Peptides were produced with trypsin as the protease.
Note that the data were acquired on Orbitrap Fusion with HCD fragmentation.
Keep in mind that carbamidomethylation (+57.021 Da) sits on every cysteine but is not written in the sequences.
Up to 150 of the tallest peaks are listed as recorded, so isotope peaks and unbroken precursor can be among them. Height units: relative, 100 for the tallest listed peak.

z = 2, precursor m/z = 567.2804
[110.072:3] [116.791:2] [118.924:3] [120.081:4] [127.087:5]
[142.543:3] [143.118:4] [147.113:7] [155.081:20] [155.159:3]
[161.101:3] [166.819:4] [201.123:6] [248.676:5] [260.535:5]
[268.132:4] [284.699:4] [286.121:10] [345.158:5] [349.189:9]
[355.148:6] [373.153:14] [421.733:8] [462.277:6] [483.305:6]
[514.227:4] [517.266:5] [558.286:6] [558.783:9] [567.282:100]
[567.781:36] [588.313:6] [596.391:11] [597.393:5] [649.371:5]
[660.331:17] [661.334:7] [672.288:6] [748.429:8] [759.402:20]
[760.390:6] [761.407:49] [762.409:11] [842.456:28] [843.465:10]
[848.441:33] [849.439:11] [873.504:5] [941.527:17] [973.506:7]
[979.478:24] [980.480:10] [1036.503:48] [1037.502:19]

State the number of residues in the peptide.
11 residues long.

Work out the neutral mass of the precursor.
1132.546 Da, from (m/z − 1.00728) × 2.

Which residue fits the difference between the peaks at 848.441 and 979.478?
The step is 131.037; methionine (M) has residue mass 131.040 and matches it.

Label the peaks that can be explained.
- 147.113: y1
- 349.189: y3
- 462.277: y4
- 761.407: y7
- 848.441: y8
- 979.478: y9
- 1036.503: y10
- 155.081: b2
- 286.121: b3
- 373.153: b4
- 672.288: b7
- 355.148: b4-H2O
- 127.087: a2
- 345.158: a4
- 567.282: prec 2+
- 567.781: prec 2+ 13C
- 762.409: y7 13C
- 849.439: y8 13C
- 980.480: y9 13C
- 1037.502: y10 13C

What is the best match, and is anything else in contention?
PGMSPMAIAMK
Confidence: confident, 99%

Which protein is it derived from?
Uncharacterized protein (FEAC_01460, A0A0D8FYK0), residues 4 to 14.